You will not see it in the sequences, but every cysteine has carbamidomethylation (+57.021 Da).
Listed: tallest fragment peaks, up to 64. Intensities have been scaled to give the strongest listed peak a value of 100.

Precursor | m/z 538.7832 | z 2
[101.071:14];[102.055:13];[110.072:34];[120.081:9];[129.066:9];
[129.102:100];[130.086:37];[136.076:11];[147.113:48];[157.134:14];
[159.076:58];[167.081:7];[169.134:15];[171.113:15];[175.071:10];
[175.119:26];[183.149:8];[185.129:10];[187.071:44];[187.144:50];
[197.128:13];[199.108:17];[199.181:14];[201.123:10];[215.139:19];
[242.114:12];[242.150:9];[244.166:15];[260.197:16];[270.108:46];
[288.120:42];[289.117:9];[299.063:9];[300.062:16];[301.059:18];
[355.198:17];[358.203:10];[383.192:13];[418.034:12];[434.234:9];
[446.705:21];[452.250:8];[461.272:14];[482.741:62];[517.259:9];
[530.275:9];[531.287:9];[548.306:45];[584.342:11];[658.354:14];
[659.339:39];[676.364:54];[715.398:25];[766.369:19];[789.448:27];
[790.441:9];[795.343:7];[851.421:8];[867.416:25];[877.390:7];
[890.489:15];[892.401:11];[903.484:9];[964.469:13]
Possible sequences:
1. DATLQSSNLK, 99%
Modifications: none
Molecular formula: C44H77N13O18
Monoisotopic mass: 1075.5510 Da
Precursor mass error: +0.8 ppm
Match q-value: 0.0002
Measured neutral mass: 1075.552 Da
Peak labels: 147.113 is y1; 260.197 is y2; 461.272 is y4; 548.306 is y5; 676.364 is y6; 789.448 is y7; 890.489 is y8; 187.071 is b2; 288.120 is b3; 129.102 is y1-H2O; 130.086 is y1-NH3; 658.354 is y6-H2O; 659.339 is y6-NH3; 270.108 is b3-H2O; 383.192 is b4-H2O; 159.076 is a2; 530.275 is precursor-NH3 2+; 289.117 is internal SSN; 101.071 is immonium Q

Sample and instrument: Source species: Mus musculus. Sample details: strain: E14 mouse embryonic stem cells; material: cell lysate; genotype: stable expression of human PADI4; extract: cyclic peptide pull-down. Digestion enzyme: trypsin. Instrument: Q Exactive; fragmentation: HCD.